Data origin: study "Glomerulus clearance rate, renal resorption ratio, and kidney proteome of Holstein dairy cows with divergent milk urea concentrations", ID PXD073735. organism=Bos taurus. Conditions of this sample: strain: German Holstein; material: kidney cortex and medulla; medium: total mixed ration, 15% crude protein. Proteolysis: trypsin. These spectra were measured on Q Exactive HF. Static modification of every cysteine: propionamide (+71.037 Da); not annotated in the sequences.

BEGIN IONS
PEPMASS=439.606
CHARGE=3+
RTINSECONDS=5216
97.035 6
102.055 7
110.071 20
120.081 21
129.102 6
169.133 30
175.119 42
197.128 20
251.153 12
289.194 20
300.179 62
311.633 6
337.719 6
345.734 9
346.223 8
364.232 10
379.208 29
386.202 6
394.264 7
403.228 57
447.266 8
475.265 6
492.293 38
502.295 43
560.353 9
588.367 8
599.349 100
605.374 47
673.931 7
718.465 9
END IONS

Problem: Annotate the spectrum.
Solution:
mz,ion
175.12,y1+
403.23,y3+
502.30,y4+
599.35,y5+
300.18,y5++
379.21,b3+
492.29,b4+
605.37,b5+
718.47,b6+
386.20,y3-NH3+
475.27,b4-NH3+
169.13,internal PV-CO
197.13,internal PV
364.23,internal HLL
110.07,H immonium

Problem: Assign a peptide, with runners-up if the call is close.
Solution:
#1 LQHLLLPVLDR (prob. 99%)